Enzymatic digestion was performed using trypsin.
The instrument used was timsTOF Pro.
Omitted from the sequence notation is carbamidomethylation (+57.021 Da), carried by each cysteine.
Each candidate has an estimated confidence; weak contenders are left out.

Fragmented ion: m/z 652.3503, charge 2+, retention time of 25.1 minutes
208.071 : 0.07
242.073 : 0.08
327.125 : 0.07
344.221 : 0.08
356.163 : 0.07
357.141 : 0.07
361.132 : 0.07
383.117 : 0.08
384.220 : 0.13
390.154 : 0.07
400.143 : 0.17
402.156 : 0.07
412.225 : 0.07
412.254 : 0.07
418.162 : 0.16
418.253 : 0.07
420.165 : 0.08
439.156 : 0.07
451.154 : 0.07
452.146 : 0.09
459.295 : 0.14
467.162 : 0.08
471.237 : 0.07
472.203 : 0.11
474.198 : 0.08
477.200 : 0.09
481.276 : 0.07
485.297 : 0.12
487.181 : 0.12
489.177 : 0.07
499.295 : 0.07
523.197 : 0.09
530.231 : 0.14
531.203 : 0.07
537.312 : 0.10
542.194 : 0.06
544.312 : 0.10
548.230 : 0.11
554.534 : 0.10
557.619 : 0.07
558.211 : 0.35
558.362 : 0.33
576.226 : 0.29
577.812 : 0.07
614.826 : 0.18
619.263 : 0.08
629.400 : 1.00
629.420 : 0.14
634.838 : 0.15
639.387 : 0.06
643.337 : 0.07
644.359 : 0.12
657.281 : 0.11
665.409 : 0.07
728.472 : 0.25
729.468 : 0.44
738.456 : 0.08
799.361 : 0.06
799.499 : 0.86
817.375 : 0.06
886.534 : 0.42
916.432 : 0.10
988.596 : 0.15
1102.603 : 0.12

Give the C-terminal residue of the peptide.
Lysine (K).

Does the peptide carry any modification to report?
None.

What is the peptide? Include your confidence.
GGSDTSAVAVAAAVK
Est. probability: 99%

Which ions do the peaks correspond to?
m/z 400.143: b5-H2O
m/z 418.162: b5
m/z 459.295: y5
m/z 485.297: y11-H2O²⁺
m/z 487.181: b6-H2O
m/z 548.230: a7
m/z 558.211: b7-H2O
m/z 558.362: y6
m/z 576.226: b7
m/z 614.826: y14-H2O²⁺
m/z 629.400: y7
m/z 643.337: parent-H2O²⁺
m/z 657.281: b8-H2O
m/z 728.472: y8
m/z 799.499: y9
m/z 886.534: y10
m/z 916.432: b11
m/z 1102.603: y12

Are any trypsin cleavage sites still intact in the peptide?
Missed cleavages: none.

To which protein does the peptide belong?
Aspartokinase (BruAb1_1850, Q57B20), residues 158 to 172.

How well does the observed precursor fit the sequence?
m/z (calc) = 652.3462; error = +6.2 ppm.